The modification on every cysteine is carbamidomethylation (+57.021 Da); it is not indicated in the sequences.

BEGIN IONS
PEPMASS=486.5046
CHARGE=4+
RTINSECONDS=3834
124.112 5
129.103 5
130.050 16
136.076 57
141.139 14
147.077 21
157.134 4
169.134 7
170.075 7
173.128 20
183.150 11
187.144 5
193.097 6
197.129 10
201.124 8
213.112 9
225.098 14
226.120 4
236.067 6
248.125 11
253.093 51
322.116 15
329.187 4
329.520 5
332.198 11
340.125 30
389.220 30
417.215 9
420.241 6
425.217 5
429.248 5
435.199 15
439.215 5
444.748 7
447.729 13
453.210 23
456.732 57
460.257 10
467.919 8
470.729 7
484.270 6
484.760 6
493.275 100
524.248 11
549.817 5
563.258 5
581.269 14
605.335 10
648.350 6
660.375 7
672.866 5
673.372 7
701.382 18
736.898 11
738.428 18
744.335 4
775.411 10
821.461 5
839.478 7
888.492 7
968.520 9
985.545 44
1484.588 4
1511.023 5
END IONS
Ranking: {"DHSLAGYTLPLQRKDTQ": 0.99}
Calculated mass: 1941.9908 Da | Error: -0.8 ppm | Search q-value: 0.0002 | Protein: Ataxin-2-like protein (LOC113495904, A0A7E5VQT9) | Position in protein: 197-213 | Observed mass: 1941.989 Da | Residues whose order the peaks leave open: D1-H2, Q12-D15
Fragment matches:
y1-NH3 130.05
imm. Y 136.08
y1 147.08
int SL-CO 173.13
int SL 201.12
a2 225.10
y2 248.13
b2 253.09
b3-H2O 322.12
y8^3+ 329.19
b3 340.13
a4 425.22
b4-H2O 435.20
y7^2+ 444.75
b4 453.21
b9-H2O^2+ 470.73
y8-H2O^2+ 484.27
y8-NH3^2+ 484.76
y8^2+ 493.28
b5 524.25
y9^2+ 549.82
b6-H2O 563.26
b6 581.27
y11-H2O^2+ 672.87
y11-H2O^2+ M+1 673.37
y12-H2O^2+ 701.38
y13-H2O^2+ 736.90
int PLQRKD 738.43
b7 744.34
y6 775.41
y7 888.49
y8-NH3 968.52
y8 985.55

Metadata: This sample is of Trichoplusia ni origin. Sample conditions: strain: High Five cells; material: purified recombinant human UBR4/KCMF1/CALM1 complex with copurified insect proteins; extract: HisTrap affinity and size-exclusion purification. The protease here was Asp-N. Spectra from Orbitrap Exploris 480, fragmentation method HCD.